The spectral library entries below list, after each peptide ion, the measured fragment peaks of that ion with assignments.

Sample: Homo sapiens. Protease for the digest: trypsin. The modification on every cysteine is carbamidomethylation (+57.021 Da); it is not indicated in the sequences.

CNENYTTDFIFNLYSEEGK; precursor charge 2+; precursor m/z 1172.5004
  (404.118; 0.38) "b(3)"
  (462.212; 0.38) "y(4)"
  (501.139; 0.44) "b(4)-NH3"
  (518.159; 0.55) "b(4)"
  (521.195; 0.18) "internal NENY"
  (549.253; 0.86) "y(5)"
  (551.266; 0.35)
  (586.273; 0.37)
  (654.223; 0.18)
  (664.211; 0.24) "b(5)-NH3"
  (681.233; 0.22) "b(5)"
  (712.311; 0.88) "y(6)"
  (713.290; 0.19)
  (782.280; 0.19) "b(6)"
  (825.385; 0.36) "y(7)"
  (857.372; 0.18)
  (881.703; 0.20)
  (883.315; 0.22) "b(7)"
  (940.439; 0.23)
  (1005.000; 0.18)
  (1077.231; 0.23)
  (1081.911; 0.20)
  (1086.506; 1.00) "y(9)"
  (1130.402; 0.19)
  (1152.017; 0.25)
  (1155.762; 0.23)
  (1155.971; 0.22)
  (1163.493; 0.50) "parent-H2O^2"
  (1163.972; 0.37) "parent-NH3^2"
  (1168.312; 0.19)
  (1174.556; 0.47)
  (1174.993; 0.21)
  (1175.034; 0.20)
  (1199.590; 0.24) "y(10)"
  (1221.088; 0.24)
  (1242.204; 0.21)
  (1242.472; 0.29)
  (1257.540; 0.24)
  (1279.360; 0.18)
  (1310.111; 0.27)
Estimated confidence: 99%